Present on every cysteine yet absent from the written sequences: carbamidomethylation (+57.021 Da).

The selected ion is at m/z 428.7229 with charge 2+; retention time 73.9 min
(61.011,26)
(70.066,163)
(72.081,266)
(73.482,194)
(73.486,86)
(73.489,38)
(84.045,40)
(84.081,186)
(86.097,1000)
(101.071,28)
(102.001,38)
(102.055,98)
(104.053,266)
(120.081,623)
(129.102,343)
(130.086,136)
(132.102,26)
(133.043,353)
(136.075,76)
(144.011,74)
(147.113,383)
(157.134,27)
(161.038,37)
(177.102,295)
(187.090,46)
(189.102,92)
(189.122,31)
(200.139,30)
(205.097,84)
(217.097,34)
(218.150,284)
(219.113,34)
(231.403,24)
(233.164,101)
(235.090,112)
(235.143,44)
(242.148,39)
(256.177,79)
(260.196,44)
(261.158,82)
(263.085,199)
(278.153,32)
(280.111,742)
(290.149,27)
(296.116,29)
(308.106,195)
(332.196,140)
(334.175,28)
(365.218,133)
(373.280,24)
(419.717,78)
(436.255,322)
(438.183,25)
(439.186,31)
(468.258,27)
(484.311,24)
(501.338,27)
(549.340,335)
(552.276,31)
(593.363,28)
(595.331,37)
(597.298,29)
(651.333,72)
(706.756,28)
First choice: CFIAFAK
Probability correct: 0.99
PTMs: only the fixed ones; Formula: C41H61N9O9S; Theoretical neutral mass: 855.4313 Da; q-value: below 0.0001; From protein: Uncharacterized protein (NEMVEDRAFT_v1g245535, A7SIT4); Organism: Nematostella vectensis; Precursor neutral mass: 855.431 Da; Order not shown by the fragments: C1-F2
Peak labels: imm. K-NH3 84.081, imm. L/I 86.097, imm. F 120.081, y1-H2O 129.102, y1-NH3 130.086, a1 133.043, y1 147.113, y2-H2O 200.139, y2 218.150, int. AF 219.113, int. FI-CO 233.164, int. FI 261.158, a2 280.111, int. AFA 290.149, b2 308.106, int. FIA 332.196, y3 365.218, parent-H2O++ 419.717, y4 436.255, y5 549.340

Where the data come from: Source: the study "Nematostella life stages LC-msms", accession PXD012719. Organism(s): Nematostella vectensis. Peptides were produced with trypsin as the protease. Acquisition details: instrument Q Exactive, fragmentation HCD.